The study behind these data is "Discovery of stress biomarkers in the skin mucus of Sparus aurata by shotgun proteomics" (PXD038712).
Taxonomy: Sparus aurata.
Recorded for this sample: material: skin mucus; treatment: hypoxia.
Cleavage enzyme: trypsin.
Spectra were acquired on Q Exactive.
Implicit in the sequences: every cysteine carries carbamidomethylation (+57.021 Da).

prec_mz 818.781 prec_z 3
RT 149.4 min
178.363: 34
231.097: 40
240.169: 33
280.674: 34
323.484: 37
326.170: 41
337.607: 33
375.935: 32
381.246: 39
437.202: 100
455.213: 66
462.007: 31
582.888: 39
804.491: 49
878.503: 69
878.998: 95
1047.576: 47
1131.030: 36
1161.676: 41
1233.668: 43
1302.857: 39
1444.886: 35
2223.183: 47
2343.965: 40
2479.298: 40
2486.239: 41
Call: [Gln->pyro-Glu]-QLTEMLPGILSQLGADSLTSLRK [low]
Interpreted peaks: 326.170 = b3, 381.246 = int LPGI, 437.202 = b4-H2O, 455.213 = b4, 804.491 = y7, 878.503 = y17 2+, 878.998 = y17 2+ isotope, 1047.576 = y10